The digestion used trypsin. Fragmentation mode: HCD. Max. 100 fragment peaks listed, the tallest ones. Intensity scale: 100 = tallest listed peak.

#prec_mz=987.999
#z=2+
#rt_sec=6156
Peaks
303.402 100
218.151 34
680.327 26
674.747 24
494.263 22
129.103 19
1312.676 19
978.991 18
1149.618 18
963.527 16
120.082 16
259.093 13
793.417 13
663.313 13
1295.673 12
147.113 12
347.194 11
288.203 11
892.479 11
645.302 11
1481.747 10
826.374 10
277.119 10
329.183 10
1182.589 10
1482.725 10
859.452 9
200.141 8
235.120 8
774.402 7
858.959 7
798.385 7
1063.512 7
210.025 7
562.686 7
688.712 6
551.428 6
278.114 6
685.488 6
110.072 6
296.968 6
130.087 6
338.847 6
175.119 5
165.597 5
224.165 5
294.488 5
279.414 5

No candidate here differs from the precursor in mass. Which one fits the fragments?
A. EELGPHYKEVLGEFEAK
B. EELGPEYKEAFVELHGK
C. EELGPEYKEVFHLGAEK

Answer: A (EELGPHYKEVLGEFEAK). Matched b and y ion counts: 16 for A, 3 for B and 4 for C.

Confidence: 0.99
Identified fragments: 110.07 -> imm H; 120.08 -> imm F; 129.10 -> y1-H2O; 130.09 -> y1-NH3; 147.11 -> y1; 200.14 -> y2-H2O; 218.15 -> y2; 235.12 -> PH internal; 259.09 -> b2; 277.12 -> EF internal; 329.18 -> y3-H2O; 347.19 -> y3; 494.26 -> y4; 645.30 -> b6-H2O; 663.31 -> b6; 680.33 -> y6; 793.42 -> y7; 798.39 -> a7; 826.37 -> b7; 858.96 -> y15 2+; 892.48 -> y8; 978.99 -> precursor-H2O 2+; 1149.62 -> y10; 1182.59 -> b10; 1295.67 -> b11; 1312.68 -> y11; 1481.75 -> b13